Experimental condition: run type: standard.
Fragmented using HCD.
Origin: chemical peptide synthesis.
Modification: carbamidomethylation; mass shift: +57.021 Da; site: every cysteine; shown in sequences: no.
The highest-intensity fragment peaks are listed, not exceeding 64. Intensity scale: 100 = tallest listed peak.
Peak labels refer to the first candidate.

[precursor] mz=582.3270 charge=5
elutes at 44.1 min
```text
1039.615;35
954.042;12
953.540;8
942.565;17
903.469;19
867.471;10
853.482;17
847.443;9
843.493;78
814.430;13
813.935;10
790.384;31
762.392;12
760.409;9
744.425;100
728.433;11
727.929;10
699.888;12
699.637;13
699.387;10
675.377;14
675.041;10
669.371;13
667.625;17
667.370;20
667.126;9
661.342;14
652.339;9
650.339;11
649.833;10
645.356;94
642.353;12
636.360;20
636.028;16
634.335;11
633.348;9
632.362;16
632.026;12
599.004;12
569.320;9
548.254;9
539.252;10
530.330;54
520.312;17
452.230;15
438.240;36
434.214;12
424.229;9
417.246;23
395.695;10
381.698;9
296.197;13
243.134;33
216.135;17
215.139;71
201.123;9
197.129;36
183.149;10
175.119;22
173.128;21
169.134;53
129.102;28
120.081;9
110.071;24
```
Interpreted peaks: 175.119 y1 +R | 417.246 y3 +LE | 530.330 y4 +L | 645.356 y5 +D | 744.425 y6 +V | 843.493 y7 +V | 942.565 y8 +V | 1039.615 y9 +P | 520.312 y9 2+ | 727.929 y13 2+ | 853.482 y16 2+ +GGH | 569.320 y16 3+ | 953.540 y18 2+ +SL | 636.028 y18 3+ | 243.134 b2 +LE | 790.384 b6 | 395.695 b6 2+ | 903.469 b7 +L | 650.339 b12-NH3 2+ | 215.139 a2 | 762.392 a6 | 169.134 int. PV-CO | 173.128 int. SL-CO | 197.129 int. PV | 201.123 int. SL | 216.135 int. SK | 296.197 int. PVV | 434.214 int. NYR | 548.254 int. NYRN | 110.071 H immonium | 636.360 y18 3+ isotope | 728.433 y13 2+ isotope | 954.042 y18 2+ isotope
Peptide call: LENYRNLVSLGGHSISKPVVVDLLER (prob. 99%)
Modified residues: none
Chemical formula: C129H215N37O39
Mass error: +0.3 ppm
Neutral mass: 2906.599 Da
Order not shown by the fragments: L1-E2, N3-N6, S9-L10, G11-H13, S14-K17, L24-E25